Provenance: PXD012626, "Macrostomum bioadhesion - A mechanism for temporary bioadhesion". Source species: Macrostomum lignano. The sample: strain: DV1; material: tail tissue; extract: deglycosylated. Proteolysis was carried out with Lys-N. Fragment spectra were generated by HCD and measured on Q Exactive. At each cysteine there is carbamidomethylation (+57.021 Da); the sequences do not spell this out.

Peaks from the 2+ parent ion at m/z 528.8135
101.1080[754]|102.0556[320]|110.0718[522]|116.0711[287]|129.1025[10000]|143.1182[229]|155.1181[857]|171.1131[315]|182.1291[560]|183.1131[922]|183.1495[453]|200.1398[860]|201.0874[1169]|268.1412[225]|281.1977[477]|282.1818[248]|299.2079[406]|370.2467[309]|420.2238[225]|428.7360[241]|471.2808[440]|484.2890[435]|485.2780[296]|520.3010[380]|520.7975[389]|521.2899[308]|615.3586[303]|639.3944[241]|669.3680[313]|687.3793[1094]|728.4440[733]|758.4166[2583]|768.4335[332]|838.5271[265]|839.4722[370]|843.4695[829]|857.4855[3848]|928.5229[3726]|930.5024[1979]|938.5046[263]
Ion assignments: 687.3793: y7, 758.4166: y8, 857.4855: y9, 928.5229: y10, 200.1398: b2, 299.2079: b3, 370.2467: b4, 838.5271: b9, 484.2890: b10^2+, 201.0874: y2-H2O, 669.3680: y7-H2O, 839.4722: y9-H2O, 182.1291: b2-H2O, 183.1131: b2-NH3, 281.1977: b3-H2O, 282.1818: b3-NH3, 101.1080: a1, 520.3010: precursor-NH3^2+, 143.1182: internal AV-CO, 171.1131: internal AV, 102.0556: immonium E, 520.7975: precursor-NH3^2+ isotope
Plausible peptides:
* KAVAGRLAAEA 0.99
Backbone bonds with an ion: 6 of 10; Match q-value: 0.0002; Neutral mass: 1055.612 Da; Residues the ladder does not order: G5-A9
Probably co-isolated: KSDLQRQLA (2+, m/z 529.80): 615.3586: y5, 728.4440: y6, 843.4695: y7, 930.5024: y8